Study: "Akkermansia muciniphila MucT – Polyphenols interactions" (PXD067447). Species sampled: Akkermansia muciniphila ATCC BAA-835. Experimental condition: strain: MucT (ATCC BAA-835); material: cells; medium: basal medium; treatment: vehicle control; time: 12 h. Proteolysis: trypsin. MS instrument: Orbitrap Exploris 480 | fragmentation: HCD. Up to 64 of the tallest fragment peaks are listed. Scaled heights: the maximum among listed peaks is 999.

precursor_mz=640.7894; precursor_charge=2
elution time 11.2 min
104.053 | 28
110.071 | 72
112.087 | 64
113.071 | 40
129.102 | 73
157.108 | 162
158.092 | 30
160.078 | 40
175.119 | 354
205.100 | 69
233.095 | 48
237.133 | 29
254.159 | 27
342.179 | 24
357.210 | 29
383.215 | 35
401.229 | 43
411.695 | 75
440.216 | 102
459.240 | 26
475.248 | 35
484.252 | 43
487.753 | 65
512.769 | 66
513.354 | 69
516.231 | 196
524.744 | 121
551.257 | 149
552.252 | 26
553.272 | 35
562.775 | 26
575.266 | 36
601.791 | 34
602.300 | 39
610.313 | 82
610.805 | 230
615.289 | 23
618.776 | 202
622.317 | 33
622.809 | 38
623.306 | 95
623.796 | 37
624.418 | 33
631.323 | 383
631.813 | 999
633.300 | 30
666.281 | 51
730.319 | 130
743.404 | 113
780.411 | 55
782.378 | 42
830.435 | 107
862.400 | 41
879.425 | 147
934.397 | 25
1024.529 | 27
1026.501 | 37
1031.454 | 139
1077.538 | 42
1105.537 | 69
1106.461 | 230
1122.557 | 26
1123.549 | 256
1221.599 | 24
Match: MTPERDGGFDR - 99%
Mods: none; Chemical formula: C52H81N17O19S; Cleavages seen: 6 of 10; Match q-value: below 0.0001; Order taken from the database: P3-E4, G7-D10
Fragment matches: {"104.053": "M immonium", "112.087": "R-NH3 immonium", "157.108": "y1-H2O", "158.092": "y1-NH3", "175.119": "y1", "205.100": "a2", "233.095": "b2", "411.695": "y7++", "484.252": "int(TPER)", "516.231": "y9-NH3++", "524.744": "y9++", "551.257": "y5", "575.266": "y10++", "615.289": "b5", "666.281": "y6", "730.319": "b6", "934.397": "y8-NH3", "1031.454": "y9-NH3", "1106.461": "b10"}
Probably mixed in: RPFPPGQHGMR/2 at m/z 640.33, with b2 254.159, b3 401.229, b7 780.411, y8 879.425, b10 1105.537, y10 1123.549